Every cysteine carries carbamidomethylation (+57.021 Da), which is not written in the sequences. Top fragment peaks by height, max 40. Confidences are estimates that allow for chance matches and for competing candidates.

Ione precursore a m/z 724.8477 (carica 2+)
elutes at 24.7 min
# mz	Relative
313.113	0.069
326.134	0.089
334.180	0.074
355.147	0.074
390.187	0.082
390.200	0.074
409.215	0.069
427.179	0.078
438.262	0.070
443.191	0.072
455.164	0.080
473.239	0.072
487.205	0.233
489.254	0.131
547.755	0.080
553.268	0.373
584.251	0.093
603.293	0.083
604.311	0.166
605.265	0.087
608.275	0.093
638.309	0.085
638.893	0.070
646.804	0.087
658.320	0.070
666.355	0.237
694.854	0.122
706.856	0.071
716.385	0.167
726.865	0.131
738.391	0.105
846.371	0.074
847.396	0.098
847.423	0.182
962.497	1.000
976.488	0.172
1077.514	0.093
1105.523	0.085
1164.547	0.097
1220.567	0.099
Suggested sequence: GVQSDPQALGSFSR 99%
Modified residues: none; Formula: C61H97N19O22; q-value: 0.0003; Order not shown by the fragments: G1-V2, Q7-A8, G10-S11, F12-R14
Identified fragments: 409.22 -> y3+, 553.27 -> y5+, 666.36 -> y6+, 962.50 -> y9+, 1077.51 -> y10+, 1164.55 -> y11+, 646.80 -> y12++, 487.21 -> b5+, 584.25 -> b6+, 847.42 -> y8-H2O+, 473.24 -> y9-NH3++, 638.31 -> y12-NH3++

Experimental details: Sample conditions: organism: Macaca fascicularis; material: sperm. Enzyme: trypsin. Source instrument: timsTOF Pro.